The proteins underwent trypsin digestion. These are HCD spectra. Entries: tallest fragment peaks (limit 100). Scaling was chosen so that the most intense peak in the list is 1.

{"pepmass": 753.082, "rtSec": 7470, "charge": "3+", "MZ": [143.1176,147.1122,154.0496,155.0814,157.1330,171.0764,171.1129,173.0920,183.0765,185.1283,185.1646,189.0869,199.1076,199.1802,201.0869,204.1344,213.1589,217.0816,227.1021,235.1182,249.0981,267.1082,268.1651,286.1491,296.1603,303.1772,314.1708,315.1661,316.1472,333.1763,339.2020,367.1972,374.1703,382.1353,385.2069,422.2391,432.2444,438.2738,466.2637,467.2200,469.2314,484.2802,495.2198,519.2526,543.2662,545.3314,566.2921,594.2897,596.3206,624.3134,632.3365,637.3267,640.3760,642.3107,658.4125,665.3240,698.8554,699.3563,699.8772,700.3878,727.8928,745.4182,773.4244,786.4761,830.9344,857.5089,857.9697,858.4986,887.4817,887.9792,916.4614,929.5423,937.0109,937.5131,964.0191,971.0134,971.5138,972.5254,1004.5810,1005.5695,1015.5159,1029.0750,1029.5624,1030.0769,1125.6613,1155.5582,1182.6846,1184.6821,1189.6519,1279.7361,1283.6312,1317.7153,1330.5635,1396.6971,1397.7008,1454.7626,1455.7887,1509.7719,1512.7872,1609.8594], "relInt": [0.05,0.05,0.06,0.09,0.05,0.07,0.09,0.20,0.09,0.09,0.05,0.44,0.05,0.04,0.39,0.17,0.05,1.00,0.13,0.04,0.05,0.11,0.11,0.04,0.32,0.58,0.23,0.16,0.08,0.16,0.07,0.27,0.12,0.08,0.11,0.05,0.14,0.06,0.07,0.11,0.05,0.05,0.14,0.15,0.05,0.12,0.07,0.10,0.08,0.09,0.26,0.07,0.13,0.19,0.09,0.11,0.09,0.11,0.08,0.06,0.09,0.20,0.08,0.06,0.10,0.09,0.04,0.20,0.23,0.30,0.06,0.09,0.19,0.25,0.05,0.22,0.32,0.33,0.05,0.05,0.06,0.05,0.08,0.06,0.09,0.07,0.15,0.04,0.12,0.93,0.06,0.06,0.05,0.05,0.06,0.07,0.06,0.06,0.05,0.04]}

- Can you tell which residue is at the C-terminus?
  The residue is arginine (R).

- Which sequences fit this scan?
  EALAVLDEHPGPVALIITDQR
Match probability: 99%

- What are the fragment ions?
  143.1176: internal-AV-28 | 155.0814: internal-PG | 157.1330: internal-AL-28 | 171.1129: internal-AV | 173.0920: a2 | 183.0765: b2-18 | 185.1283: internal-AL | 185.1646: internal-VL-28 | 189.0869: internal-TD-28 | 201.0869: b2 | 213.1589: internal-VL | 217.0816: internal-TD | 235.1182: internal-HP | 249.0981: internal-EH-18 | 267.1082: internal-EH | 268.1651: internal-PVA | 286.1491: y2-17 | 296.1603: b3-18 | 303.1772: y2 | 314.1708: b3 | 367.1972: b4-18 | 382.1353: internal-DEH | 385.2069: b4 | 422.2391: internal-PGPVA | 466.2637: b5-18 | 484.2802: b5 | 495.2198: internal-LDEH | 519.2526: y4 | 632.3365: y5 | 640.3760: y12^2 | 700.3878: y13-17^2 | 745.4182: y6 | 773.4244: y14^2 | 830.9344: y15^2 | 858.4986: y7 | 887.4817: y16^2 | 887.9792: y16^2 isotope | 929.5423: y8 | 937.0109: y17^2 | 937.5131: y17^2 isotope | 964.0191: y18-17^2 | 972.5254: y18^2 | 1029.0750: y19^2 | 1125.6613: y10 | 1182.6846: y11 | 1279.7361: y12

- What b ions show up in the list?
  b2, b3, b4 and b5.

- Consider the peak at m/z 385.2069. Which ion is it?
  The signal at m/z 385.2069 is annotated b4: the first 4 residues (EALA), charge 1+.

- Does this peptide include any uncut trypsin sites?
  Zero.

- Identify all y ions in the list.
  y2, y4, y5, y6, y7, y8, y10, y11, y12, y14, y15, y16, y17, y18 and y19.